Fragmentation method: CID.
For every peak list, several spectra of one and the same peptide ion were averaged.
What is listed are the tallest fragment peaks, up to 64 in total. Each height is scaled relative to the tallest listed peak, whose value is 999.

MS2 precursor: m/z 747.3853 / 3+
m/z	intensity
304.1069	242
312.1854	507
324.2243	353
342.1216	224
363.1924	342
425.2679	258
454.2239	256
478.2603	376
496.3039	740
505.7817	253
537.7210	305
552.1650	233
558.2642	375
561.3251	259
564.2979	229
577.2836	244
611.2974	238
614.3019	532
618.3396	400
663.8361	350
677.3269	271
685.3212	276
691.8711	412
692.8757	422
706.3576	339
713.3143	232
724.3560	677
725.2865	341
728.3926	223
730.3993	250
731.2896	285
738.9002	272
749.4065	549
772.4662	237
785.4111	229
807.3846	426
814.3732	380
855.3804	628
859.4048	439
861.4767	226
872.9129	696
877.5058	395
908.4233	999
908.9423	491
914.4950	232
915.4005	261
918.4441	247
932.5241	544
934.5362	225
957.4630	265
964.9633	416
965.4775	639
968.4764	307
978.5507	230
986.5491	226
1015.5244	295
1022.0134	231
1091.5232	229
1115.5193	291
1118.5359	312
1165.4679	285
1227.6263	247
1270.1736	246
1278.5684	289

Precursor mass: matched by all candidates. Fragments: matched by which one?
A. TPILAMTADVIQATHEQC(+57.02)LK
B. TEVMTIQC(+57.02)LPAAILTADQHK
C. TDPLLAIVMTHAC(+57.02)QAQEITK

Which one? A, TPILAMTADVIQATHEQC(+57.02)LK. Count the b and y ions that match: 12 for A, 0 for B and 1 for C.

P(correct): 99%
Explained peaks:
677.33: y5+
814.37: y6+
614.30: y10++
663.84: y11++
807.38: y14++
872.91: y15++
908.42: y16++
964.96: y17++
312.19: b3+
425.27: b4+
496.30: b5+
728.39: b7+
324.22: internal-PIL
965.48: y17++ iso1